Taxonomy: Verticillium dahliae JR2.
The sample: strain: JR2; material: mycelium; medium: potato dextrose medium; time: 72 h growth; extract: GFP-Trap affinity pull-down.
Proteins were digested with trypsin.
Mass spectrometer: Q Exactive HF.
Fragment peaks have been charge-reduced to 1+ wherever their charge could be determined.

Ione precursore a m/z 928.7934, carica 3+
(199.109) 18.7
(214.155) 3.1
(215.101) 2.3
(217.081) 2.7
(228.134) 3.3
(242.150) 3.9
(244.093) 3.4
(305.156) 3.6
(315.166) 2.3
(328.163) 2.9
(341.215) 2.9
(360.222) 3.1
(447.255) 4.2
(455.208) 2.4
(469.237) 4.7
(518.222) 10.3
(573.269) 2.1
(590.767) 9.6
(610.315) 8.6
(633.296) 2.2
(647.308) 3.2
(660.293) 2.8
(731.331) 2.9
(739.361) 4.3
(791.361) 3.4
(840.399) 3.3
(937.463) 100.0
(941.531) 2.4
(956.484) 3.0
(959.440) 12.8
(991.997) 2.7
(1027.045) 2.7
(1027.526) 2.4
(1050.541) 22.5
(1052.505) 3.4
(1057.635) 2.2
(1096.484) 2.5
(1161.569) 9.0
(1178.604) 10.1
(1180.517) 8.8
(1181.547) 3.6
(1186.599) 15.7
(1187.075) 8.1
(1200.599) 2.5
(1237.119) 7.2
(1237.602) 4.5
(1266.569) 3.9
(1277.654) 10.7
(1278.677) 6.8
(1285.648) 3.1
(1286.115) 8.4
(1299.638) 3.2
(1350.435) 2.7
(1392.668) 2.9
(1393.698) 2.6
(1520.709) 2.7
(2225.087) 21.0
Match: DVPTFGDAAAIADQIVQLPTEYSNVK plus a sodium ion in place of a proton (+21.982 Da), site not determined
Est. probability: 90%
Alternative assignments: none
Protein match: ATP synthase subunit gamma (BJF96_g4716, A0A2J8DV25)
Fragment matches: int. PT 199.109, int. QI-CO 214.155, b2 215.101, int. VQ 228.134, int. QI 242.150, int. GDA 244.093, int. QIV 341.215, y3 360.222, y4 447.255, y8²⁺ 469.237, int. PTFGD 518.222, y5 610.315, y6 739.361, y7 840.399, y8 937.463, y19²⁺ 1027.045, y9 1050.541, y10-NH3 1161.569, y10 1178.604, y22²⁺ 1186.599, y23²⁺ 1237.119, b13 1266.569, y11 1277.654, y24²⁺ 1285.648, y21 2225.087